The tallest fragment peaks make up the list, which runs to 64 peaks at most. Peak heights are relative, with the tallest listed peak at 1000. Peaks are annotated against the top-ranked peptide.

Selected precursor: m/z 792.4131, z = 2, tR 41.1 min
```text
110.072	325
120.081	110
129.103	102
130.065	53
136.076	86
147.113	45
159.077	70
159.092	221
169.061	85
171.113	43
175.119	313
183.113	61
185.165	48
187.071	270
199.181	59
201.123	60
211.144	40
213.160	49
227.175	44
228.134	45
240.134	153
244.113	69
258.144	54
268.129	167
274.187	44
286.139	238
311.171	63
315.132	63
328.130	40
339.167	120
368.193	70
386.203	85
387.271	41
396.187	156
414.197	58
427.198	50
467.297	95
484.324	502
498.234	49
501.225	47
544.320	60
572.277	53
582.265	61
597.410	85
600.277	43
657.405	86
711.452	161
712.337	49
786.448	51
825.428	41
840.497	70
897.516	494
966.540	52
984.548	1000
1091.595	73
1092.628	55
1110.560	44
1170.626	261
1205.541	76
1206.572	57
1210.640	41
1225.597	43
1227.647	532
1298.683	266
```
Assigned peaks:
ion	m/z
y1 +R	175.119
y2 +V	274.187
y3 +L	387.271
y4 +P	484.324
y5 +L	597.410
y6 +N	711.452
y7 +E	840.497
y8 +G	897.516
y9 +S	984.548
y10 +W	1170.626
y11 +G	1227.647
y12 +A	1298.683
b2 +EG	187.071
b3 +V	286.139
b5 +AG	414.197
b6 +W	600.277
y4-NH3	467.297
y9-H2O	966.540
b2-H2O	169.061
b3-H2O	268.129
b4-H2O	339.167
b5-H2O	396.187
b6-H2O	582.265
a2	159.077
a3	258.144
a5	386.203
internal VA	171.113
internal LV-CO	185.165
internal LP	211.144
internal LV	213.160
internal NL	228.134
imm(W)	159.092
Call: EGVAGWSGENLPLVR
Match confidence: 99%
Next best: -
PTMs: none
Monoisotopic mass: 1582.8104 Da
Backbone bonds with an ion: 13 of 14
Protein match: Uncharacterized protein YibN (A6E75_02500, A0A2T9Q9C8)
Neutral mass: 1582.812 Da

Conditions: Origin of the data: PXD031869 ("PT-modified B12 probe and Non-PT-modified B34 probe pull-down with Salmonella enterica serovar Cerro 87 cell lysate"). Organism: Salmonella enterica subsp. enterica serovar Cerro. Enzymatic digestion was performed using trypsin. Instrument = Q Exactive.